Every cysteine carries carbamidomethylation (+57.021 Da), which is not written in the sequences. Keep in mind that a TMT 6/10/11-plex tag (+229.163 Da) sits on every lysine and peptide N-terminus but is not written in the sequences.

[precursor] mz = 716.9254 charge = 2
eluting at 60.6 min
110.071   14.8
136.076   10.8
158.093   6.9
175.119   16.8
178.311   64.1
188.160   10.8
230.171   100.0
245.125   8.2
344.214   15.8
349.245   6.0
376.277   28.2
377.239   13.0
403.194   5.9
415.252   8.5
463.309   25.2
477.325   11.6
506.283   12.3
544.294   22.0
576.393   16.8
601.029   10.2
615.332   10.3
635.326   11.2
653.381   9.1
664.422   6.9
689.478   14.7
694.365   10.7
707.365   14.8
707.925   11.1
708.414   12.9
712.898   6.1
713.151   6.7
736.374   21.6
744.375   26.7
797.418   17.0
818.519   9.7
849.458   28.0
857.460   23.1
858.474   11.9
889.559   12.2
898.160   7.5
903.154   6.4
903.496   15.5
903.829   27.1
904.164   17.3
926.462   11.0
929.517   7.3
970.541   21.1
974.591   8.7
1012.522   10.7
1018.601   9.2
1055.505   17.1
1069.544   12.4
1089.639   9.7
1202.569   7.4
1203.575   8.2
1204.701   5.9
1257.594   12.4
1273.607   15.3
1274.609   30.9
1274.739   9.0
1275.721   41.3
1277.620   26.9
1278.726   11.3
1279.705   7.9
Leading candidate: NAEAELLSK
Conf.: 99%
Monoisotopic mass: 1431.8339 Da
Explained intensity: 37%
Cleavages seen: 8 of 8
Measured neutral mass: 1431.836 Da
Explained peaks:
  230.171 cleaved tag
  344.214 b1
  376.277 y1
  415.252 b2
  463.309 y2
  544.294 b3
  576.393 y3
  615.332 b4
  689.478 y4
  707.925 precursor-H2O++
  708.414 precursor-NH3++
  744.375 b5
  818.519 y5
  857.460 b6
  889.559 y6
  970.541 b7
  1018.601 y7
  1089.639 y8
Looks chimeric with: FEETLYGTSR, 2+, precursor 716.37. Ions: y1 175.119, b2 506.283, b3 635.326, b4 736.374, y7 797.418, b5 849.458, y8 926.462, b6 1012.522, y9 1055.505, b7 1069.544

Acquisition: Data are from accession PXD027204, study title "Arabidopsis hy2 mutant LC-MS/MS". Sample organism: Arabidopsis thaliana. Cleavage enzyme: trypsin. Tandem mass spectra were obtained on Orbitrap Fusion Lumos by means of HCD fragmentation.